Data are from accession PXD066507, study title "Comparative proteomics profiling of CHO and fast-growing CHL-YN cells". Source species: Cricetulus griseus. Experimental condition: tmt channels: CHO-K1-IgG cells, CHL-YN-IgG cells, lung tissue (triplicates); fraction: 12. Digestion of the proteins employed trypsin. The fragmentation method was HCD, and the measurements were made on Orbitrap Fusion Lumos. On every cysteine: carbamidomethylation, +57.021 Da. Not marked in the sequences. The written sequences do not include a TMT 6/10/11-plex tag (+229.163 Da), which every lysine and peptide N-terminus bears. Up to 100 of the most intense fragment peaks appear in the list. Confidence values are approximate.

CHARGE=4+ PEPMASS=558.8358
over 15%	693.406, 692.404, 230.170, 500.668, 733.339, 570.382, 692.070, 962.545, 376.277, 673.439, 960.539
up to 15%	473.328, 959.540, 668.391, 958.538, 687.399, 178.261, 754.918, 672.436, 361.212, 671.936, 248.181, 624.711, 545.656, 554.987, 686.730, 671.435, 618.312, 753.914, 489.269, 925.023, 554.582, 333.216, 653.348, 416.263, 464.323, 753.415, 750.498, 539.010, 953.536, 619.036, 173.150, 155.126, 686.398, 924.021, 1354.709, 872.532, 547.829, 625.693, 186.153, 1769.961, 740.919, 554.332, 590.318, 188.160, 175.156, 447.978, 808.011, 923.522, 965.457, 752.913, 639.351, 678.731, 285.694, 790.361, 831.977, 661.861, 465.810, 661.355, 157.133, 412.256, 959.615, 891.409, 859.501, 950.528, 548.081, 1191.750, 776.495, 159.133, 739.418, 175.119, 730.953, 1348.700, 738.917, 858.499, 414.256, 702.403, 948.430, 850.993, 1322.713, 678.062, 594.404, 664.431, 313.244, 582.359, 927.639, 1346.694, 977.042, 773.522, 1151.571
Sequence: MQEN[Deamidated]GTGKKPPK
Chance of being right: 99%
Precursor mass error: +1.0 ppm
Matched intensity: 37%
Backbone bonds with an ion: 11 of 11
Protein: Ribosomal L1 domain-containing protein 1 (Rsl1d1, G3GWL7)
Protein positions: 362-373
Precursor neutral mass: 2231.314 Da
Fragment assignments: 230.170 -> tag ion, 285.694 -> y3++, 333.216 -> a1, 361.212 -> b1, 376.277 -> y1, 447.978 -> y6+++, 464.323 -> y4++, 473.328 -> y2, 489.269 -> b2, 500.668 -> y8+++, 539.010 -> y9+++, 554.332 -> p-H2O++++, 554.582 -> p-NH3++++, 554.987 -> b9+++, 570.382 -> y3, 590.318 -> a3, 618.312 -> b3, 624.711 -> y11+++, 653.348 -> b8++, 733.339 -> b4, 750.498 -> y8++, 790.361 -> b5, 808.011 -> y9++, 831.977 -> b9++, 872.532 -> y10++, 891.409 -> b6, 927.639 -> y4, 948.430 -> b7